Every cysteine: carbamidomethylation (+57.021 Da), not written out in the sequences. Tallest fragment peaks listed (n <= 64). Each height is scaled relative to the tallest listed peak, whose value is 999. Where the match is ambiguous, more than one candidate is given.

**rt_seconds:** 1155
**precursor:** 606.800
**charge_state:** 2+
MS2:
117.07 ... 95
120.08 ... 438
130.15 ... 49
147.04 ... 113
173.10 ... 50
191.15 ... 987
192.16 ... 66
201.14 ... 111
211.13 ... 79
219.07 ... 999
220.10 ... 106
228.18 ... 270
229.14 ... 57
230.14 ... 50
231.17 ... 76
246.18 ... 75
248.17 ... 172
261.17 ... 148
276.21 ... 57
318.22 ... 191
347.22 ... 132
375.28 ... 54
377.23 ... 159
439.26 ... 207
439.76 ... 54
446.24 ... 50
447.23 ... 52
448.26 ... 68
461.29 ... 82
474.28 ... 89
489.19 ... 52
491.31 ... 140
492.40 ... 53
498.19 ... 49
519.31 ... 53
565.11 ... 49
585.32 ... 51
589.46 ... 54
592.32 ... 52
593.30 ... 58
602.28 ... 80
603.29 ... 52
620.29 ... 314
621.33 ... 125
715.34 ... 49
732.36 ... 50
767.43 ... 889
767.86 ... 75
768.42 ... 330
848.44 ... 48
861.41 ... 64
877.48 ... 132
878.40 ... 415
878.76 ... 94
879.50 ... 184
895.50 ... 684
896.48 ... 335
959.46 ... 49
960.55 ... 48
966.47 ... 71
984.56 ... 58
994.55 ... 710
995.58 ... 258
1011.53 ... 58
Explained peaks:
mz,ion
219.07,b2
191.15,a2
767.43,y6
994.55,y8
895.50,y7
120.08,F immonium
878.40,y7-17
896.48,y7 iso1
620.29,y5
995.58,y8 iso1
439.26,y7-18^2
318.22,b3
377.23,y3
491.31,y4
877.48,y7-18
621.33,y5 iso1
147.04,y1
201.14,b2-18
474.28,y4-17
602.28,y5-18
448.26,y7^2
593.30,b5
276.21,y2
492.40,y4 iso1
446.24,b4
130.15,y1-17
Peptide: AFVQFENTEK - high
Modified residues: none
Elemental formula: C55H81N13O18
Intensity explained: 71%
Bond coverage: 8 of 9
Source protein: Large ribosomal subunit protein uL23 (rpl23, A9A5J2)
Protein positions: 68-77
Stretches of unproven order: A1-F2

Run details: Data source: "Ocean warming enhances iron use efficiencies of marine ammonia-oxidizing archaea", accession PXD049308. Organism of origin: Nitrosopumilus maritimus SCM1. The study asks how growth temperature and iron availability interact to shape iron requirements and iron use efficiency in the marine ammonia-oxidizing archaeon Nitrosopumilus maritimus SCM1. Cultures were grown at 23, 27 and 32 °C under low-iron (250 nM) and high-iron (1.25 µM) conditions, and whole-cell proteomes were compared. Sample conditions: strain: SCM1; material: whole cells; medium: trace metal clean medium with 1 mM ammonia. The proteins had been digested by trypsin. MS/MS acquired on Orbitrap Fusion. The fragment scans are low resolution (about ±0.5 m/z).